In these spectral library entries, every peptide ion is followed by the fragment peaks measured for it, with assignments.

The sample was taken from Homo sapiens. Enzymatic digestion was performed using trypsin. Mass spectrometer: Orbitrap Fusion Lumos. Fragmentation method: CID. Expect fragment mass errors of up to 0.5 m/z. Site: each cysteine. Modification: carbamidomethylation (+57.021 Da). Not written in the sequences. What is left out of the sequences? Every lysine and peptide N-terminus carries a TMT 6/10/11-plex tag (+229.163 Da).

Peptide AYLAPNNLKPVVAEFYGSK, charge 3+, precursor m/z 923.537
(376.26;105) y1
(464.28;97) b2
(520.29;90) y3
(577.32;193) b3
(648.37;354) b4
(683.41;163) y4
(708.52;203)
(722.58;999) b9 2+
(796.49;140)
(806.76;92)
(820.42;158) b11 2+
(830.42;101) y5
(841.83;107)
(869.86;140)
(870.48;161) b12 2+
(888.50;106)
(891.21;140)
(905.53;295) b13 2+
(914.57;229)
(948.98;104)
(959.58;189) y6
(970.22;262) b14 2+
(1030.51;161) y7
(1031.45;94) y7 isotope
(1043.81;137) b15 2+
(1061.01;250) y15 2+
(1061.63;277)
(1096.60;185) y16 2+
(1103.69;124)
(1125.39;121) b16 2+
(1129.66;92) y8
(1153.57;167) b17 2+ or y17 2+
(1234.69;138) y18 2+
(1270.44;212)
(1299.06;98)
(1306.11;155)
(1306.95;373)
(1307.76;243)
(1325.75;610) y10
(1326.89;263) y10 isotope
Match confidence: high, 99%

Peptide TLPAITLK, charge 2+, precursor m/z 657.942
(230.19;81)
(287.22;47)
(303.27;42) a1
(313.24;29)
(330.47;21)
(331.29;234) b1
(372.25;18)
(376.24;129) y1
(400.27;42)
(416.31;95) a2
(426.28;71) b2-H2O
(444.26;424) b2
(445.22;40) b2 isotope
(489.36;85) y2
(492.95;22) y7 2+
(578.99;25)
(590.38;186) y3
(591.34;22) y3 isotope
(607.04;17)
(612.38;69) b4
(636.13;150)
(642.60;32)
(648.99;160) precursor-H2O 2+
(697.48;28) a5
(703.53;68) y4
(725.42;96) b5
(751.43;21)
(774.51;39) y5
(826.52;64) b6
(827.68;16) b6 isotope
(870.80;30)
(871.75;999) y6
(921.69;24) b7-H2O
(939.86;54)
(984.82;127) y7
(1085.98;80)
(1156.76;185)
(1157.88;129)
(1159.66;42)
(1160.92;63)
Match confidence: high, 99%

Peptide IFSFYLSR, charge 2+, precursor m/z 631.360
(230.18;439)
(315.28;231) a1
(343.18;399) b1
(490.33;186) b2
(535.22;104)
(545.94;115)
(566.70;112)
(577.32;115) b3
(599.22;164)
(601.74;144)
(605.32;117)
(609.08;99)
(610.15;179)
(610.91;201)
(612.05;180)
(613.38;427)
(615.12;364)
(616.10;312)
(616.97;364)
(618.36;126)
(620.64;189)
(622.36;999) precursor-H2O 2+
(686.06;136)
(724.33;451) b4
(743.42;141)
(758.95;133)
(772.29;300) y6
(823.93;97)
(887.57;752) b5
(919.47;943) y7
(920.50;194) y7 isotope
(1000.67;436) b6
(1032.59;240)
(1087.56;250) b7
(1088.51;166) b7 isotope
(1103.64;684)
(1104.58;503)
(1105.55;197)
(1106.55;163)
(1107.50;183)
Match confidence: high, 99%

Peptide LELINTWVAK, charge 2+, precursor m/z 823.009
(343.24;170) b1
(376.23;295) y1
(447.34;433) y2
(448.25;123) y2 isotope
(472.29;518) b2
(473.30;211) b2 isotope
(546.31;252) y3
(547.40;121) y3 isotope
(557.16;107)
(585.34;376) b3
(586.34;280)
(698.48;396) b4
(699.42;274)
(732.45;198) y4
(733.38;190)
(791.61;197)
(801.62;246)
(805.50;115)
(812.49;114) b5
(813.45;104)
(814.74;999)
(833.43;94) y5
(834.32;111)
(913.49;184) b6
(914.63;209)
(947.53;324) y6
(948.61;490)
(1060.52;166) y7
(1061.73;325)
(1100.64;183)
(1174.67;225)
(1199.70;312)
(1270.87;209)
(1303.92;333)
(1416.89;131)
(1487.92;213)
(1488.86;295)
(1489.89;278)
(1490.90;173)
(1492.02;175)
Match confidence: high, 99%